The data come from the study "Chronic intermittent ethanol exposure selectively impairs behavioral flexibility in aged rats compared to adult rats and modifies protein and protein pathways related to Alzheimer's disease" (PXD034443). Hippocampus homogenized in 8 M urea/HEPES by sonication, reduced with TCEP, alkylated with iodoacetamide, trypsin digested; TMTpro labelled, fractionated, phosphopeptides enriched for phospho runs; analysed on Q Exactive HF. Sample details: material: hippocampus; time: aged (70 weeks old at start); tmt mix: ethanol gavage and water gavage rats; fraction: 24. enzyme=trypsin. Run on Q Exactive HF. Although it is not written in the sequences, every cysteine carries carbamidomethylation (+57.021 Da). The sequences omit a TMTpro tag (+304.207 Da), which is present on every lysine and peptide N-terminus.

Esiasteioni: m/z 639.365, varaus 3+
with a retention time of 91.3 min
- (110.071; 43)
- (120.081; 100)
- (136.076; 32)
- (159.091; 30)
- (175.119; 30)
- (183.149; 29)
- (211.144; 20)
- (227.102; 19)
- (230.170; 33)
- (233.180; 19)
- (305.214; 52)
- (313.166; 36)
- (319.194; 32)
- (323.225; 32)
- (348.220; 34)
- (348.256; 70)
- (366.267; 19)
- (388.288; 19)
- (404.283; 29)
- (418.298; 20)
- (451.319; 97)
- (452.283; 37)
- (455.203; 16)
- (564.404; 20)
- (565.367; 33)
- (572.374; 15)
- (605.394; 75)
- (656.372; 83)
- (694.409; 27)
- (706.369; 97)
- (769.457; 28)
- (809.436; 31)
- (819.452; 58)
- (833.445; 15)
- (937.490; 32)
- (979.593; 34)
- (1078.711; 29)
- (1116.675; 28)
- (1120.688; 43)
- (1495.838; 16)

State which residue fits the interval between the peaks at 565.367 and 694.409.
Observed difference: 129.042. Matching residue: glutamate (E). Residue mass: 129.043.

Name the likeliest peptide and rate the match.
FLEDQPIIPELAAR, near certain, 99%

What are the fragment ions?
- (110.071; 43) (none)
- (120.081; 100) (F immonium)
- (136.076; 32) (none)
- (159.091; 30) (none)
- (175.119; 30) (y1)
- (183.149; 29) (none)
- (211.144; 20) (none)
- (227.102; 19) (none)
- (230.170; 33) (none)
- (233.180; 19) (none)
- (305.214; 52) (tag ion)
- (313.166; 36) (none)
- (319.194; 32) (none)
- (323.225; 32) (none)
- (348.220; 34) (none)
- (348.256; 70) (none)
- (366.267; 19) (none)
- (388.288; 19) (none)
- (404.283; 29) (none)
- (418.298; 20) (none)
- (451.319; 97) (none)
- (452.283; 37) (b1)
- (455.203; 16) (none)
- (564.404; 20) (none)
- (565.367; 33) (b2)
- (572.374; 15) (none)
- (605.394; 75) (none)
- (656.372; 83) (y6)
- (694.409; 27) (b3)
- (706.369; 97) (none)
- (769.457; 28) (y7)
- (809.436; 31) (b4)
- (819.452; 58) (none)
- (833.445; 15) (none)
- (937.490; 32) (b5)
- (979.593; 34) (y9)
- (1078.711; 29) (none)
- (1116.675; 28) (none)
- (1120.688; 43) (none)
- (1495.838; 16) (none)

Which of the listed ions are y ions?
y1, y6, y7 and y9.

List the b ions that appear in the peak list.
b1, b2, b3, b4 and b5.